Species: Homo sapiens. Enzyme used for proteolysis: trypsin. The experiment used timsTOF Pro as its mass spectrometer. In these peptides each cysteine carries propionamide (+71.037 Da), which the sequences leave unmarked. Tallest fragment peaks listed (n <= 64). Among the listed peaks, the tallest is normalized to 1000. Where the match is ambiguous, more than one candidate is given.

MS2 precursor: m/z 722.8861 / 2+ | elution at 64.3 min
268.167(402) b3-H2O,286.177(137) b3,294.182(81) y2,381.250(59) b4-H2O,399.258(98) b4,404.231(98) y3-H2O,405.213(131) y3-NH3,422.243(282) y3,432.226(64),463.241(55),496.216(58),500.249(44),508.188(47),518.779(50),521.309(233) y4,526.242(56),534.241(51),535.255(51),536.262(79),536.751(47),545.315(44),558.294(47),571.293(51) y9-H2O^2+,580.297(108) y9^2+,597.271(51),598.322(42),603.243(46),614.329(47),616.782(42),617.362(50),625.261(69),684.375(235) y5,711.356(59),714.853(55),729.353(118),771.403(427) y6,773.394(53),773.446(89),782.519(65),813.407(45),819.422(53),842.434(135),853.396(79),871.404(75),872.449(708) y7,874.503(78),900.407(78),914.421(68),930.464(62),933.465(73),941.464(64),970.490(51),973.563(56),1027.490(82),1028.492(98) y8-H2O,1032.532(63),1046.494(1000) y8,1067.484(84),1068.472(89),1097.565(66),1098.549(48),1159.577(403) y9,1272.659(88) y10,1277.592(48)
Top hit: ATILCTSYVQFK
Confidence: 99%
Calculated mass: 1443.7432 Da
Error: +10.0 ppm
Share of listed intensity explained: 62%
Bonds covered: 9 of 11
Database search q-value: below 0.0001
Protein match: Replication protein A 14 kDa subunit (RPA3, P35244)
Observed mass: 1443.758 Da
Stretches of unproven order: A1-T2, F11-K12